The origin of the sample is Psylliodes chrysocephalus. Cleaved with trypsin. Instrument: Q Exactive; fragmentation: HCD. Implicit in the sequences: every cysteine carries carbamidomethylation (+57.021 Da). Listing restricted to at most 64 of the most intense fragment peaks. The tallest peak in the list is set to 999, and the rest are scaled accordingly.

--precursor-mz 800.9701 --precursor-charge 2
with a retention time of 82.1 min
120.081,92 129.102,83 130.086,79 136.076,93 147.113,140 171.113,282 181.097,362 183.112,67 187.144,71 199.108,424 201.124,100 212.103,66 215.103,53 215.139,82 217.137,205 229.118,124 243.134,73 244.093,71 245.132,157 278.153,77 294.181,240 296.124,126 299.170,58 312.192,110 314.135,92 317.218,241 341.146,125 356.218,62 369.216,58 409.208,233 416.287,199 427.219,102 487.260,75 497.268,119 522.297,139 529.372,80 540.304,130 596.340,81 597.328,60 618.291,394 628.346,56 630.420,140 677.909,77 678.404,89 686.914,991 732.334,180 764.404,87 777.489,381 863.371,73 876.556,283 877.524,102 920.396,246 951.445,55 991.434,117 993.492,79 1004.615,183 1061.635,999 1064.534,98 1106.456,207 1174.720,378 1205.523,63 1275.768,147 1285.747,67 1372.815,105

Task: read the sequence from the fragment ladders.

Since the precursor at m/z 800.9701 has charge 2+, its neutral mass is 1599.926 Da.

y series from the C-terminal end, starting value H2O + H+ (19.018):
y1 147.113: +128.095 = K
y3 317.218: +170.105 = a gap that fits A + V, or G + L/I (order open)
y4 416.287: +99.069 = V
y5 529.372: +113.085 = L/I
y6 630.420: +101.048 = T
y7 777.489: +147.069 = F
y8 876.556: +99.067 = V
y9 1004.615: +128.059 = Q
y10 1061.635: +57.020 = G
y11 1174.720: +113.085 = L/I
y12 1275.768: +101.048 = T
y13 1372.815: +97.047 = P
From the last y ion to the intact peptide (MH+): 228.12 = a gap that fits D + L/I, or E + V (order open)

b series (read from the N-terminus; start 1.007, a proton):
b2 229.118: +228.111 = a gap that fits D + L/I, or E + V, or M + P (order open)
b4 427.219: +198.101 = a gap that fits P + T (order open)
b5 540.304: +113.085 = L/I
b6 597.328: +57.024 = G

Putting the steps together: <gap 228.111>PTLGQVFTLV<gap 170.105>K. This is not a full sequence. Leu and Ile weigh the same, so both are written L.

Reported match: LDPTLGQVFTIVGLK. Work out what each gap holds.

LD weighs 228.111, for the gap of 228.111.
GL weighs 170.106, for the gap of 170.105.
The peptide's calculated mass is 1599.924 Da.

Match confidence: high, 99%
Ion assignments:
ion	m/z
imm(F)	120.08
y1-H2O	129.10
y1-NH3	130.09
y1	147.11
int LG	171.11
int PT-H2O	181.10
int TL-CO	187.14
int PT	199.11
a2	201.12
int TL	215.14
b2	229.12
int PTL-H2O	294.18
int DPT-H2O	296.12
int LGQ	299.17
int PTL	312.19
int DPT	314.14
y3	317.22
int PTLG	369.22
b4-H2O	409.21
y4	416.29
b4	427.22
int PTLGQ	497.27
b5-H2O	522.30
y5	529.37
b5	540.30
int PTLGQV	596.34
b6	597.33
y6	630.42
y13-H2O^2+	677.91
y13-NH3^2+	678.40
y13^2+	686.91
y7	777.49
y8	876.56
y9	1004.62
y10	1061.64
y11	1174.72
y12	1275.77
y13	1372.82